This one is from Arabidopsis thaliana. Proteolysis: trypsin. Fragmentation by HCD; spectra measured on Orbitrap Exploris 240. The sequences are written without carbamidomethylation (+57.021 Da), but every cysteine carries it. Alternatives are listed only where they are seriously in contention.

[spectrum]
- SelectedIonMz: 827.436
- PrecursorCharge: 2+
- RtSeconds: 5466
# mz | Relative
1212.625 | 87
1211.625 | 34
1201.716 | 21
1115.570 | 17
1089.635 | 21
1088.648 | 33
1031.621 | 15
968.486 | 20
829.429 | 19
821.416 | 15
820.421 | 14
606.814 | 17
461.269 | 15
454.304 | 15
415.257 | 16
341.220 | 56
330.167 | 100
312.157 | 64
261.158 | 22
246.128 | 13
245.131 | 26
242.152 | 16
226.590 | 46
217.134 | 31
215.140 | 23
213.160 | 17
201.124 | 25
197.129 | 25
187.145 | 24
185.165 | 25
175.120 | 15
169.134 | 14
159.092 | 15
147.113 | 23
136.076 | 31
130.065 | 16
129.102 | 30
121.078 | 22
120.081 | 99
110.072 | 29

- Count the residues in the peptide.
  A total of 15 residues.

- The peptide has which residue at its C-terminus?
  Lysine [K].

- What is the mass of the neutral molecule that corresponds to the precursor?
  First m/z − 1.00728, then × 2: 1652.857 Da.

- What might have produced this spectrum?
  LTDLPFFDLMSIGGK
Reliability: very high
Runners-up: nothing close

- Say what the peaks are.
  147.113  y1
261.158  y3
461.269  y5
820.421  y8
1211.625  y11
215.140  b2
330.167  b3
129.102  y1-H2O
197.129  b2-H2O
312.157  b3-H2O
187.145  a2
120.081  immonium F